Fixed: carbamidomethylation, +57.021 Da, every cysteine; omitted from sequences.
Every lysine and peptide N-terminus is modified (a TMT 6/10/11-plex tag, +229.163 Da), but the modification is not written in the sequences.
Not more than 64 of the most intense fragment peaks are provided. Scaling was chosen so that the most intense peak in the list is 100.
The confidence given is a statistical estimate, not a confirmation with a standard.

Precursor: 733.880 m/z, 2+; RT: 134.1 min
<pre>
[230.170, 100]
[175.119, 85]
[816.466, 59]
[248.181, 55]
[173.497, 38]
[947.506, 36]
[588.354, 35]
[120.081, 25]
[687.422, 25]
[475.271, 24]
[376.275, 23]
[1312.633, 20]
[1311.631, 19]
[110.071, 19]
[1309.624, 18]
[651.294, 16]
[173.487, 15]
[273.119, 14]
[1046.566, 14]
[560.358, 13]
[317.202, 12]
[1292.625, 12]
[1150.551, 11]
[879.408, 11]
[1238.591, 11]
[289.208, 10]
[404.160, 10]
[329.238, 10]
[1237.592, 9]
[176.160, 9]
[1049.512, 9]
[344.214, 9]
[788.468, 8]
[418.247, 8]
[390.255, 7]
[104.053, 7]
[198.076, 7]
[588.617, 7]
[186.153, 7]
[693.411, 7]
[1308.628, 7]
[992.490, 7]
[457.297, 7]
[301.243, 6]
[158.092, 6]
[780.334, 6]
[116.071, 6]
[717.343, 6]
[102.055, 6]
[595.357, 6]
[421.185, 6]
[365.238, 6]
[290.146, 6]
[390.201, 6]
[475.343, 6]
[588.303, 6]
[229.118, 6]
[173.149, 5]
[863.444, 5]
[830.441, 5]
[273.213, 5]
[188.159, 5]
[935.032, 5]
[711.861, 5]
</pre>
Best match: STGIVEMVMDR
Match confidence: 99%
Other possibilities: none
Modifications: only the fixed ones | Monoisotopic mass: 1465.7472 Da | Explained intensity: 57% | Bond coverage: 10 of 10 | Neutral mass: 1465.745 Da | Order taken from the database: none
Explained peaks:
102.055: imm E
104.053: imm M
158.092: y1-NH3
175.119: y1
229.118: internal VE
230.170: intact tag
273.119: y2-NH3
289.208: a1
290.146: y2
317.202: b1
390.255: a2
404.160: y3-NH3
418.247: b2
421.185: y3
475.271: b3
560.358: a4
588.354: b4
651.294: y5
687.422: b5
780.334: y6
788.468: a6
816.466: b6
879.408: y7
947.506: b7
992.490: y8
1046.566: b8
1049.512: y9
1150.551: y10

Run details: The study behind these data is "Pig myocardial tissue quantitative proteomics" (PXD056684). Organism: Sus scrofa domesticus. Sample conditions: strain: Large White; material: myocardial tissue. Protease used: trypsin. Note that the data were acquired on Orbitrap Fusion with HCD fragmentation.